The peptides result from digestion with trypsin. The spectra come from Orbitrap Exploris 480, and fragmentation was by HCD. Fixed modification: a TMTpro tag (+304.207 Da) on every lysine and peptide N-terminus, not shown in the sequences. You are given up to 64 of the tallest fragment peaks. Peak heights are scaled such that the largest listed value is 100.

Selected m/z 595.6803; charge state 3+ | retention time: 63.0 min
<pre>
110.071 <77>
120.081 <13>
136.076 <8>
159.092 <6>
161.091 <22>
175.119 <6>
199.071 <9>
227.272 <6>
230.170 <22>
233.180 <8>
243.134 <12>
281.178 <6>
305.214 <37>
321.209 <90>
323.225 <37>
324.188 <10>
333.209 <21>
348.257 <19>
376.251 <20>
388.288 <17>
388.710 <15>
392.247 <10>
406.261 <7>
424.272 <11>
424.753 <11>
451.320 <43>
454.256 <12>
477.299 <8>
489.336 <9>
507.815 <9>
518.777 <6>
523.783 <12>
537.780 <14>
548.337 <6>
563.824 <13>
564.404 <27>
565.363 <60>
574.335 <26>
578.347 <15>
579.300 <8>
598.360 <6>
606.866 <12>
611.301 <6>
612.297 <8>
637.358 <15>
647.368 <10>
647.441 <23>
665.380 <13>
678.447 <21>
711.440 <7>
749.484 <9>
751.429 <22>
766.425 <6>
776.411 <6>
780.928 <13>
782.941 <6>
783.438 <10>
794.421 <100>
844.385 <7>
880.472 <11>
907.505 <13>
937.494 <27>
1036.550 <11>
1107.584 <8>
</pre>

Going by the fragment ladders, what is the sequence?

Given a precursor m/z of 595.6803 and a charge of 3+, the neutral mass equals 1784.019 Da.

Stepping through the y ions from the C-terminus, beginning from water plus a proton (19.018):
y1 451.320: +432.302 = K(+304.21)
y2 565.363: +114.043 = N
y3 678.447: +113.084 = L/I
y4 749.484: +71.037 = A
Final y -> MH+: 1035.54 = a stretch of undetermined residues

b series (read from the N-terminus; start 1.007, a proton):
b1 376.251: +375.244 = A with the terminal +304.21
b2 477.299: +101.048 = T
b3 578.347: +101.048 = T
b4 665.380: +87.033 = S
b5 794.421: +129.041 = E
b6 907.505: +113.084 = L/I
b7 1036.550: +129.045 = E
b8 1107.584: +71.034 = A
Last b ion to MH+ minus water: 659.43 = a stretch of undetermined residues

ATTSELEAINK is the matched peptide, and its calculated mass is 1784.018 Da. Caveat: nothing in these steps tells L from I.

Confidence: 99%
Fragment ions:
305.214  intact tag
348.257  a1
376.251  b1
451.320  y1
477.299  b2
548.337  y2-NH3
565.363  y2
578.347  b3
647.368  b4-H2O
665.380  b4
678.447  y3
749.484  y4
766.425  a5
776.411  b5-H2O
794.421  b5
907.505  b6
1036.550  b7
1107.584  b8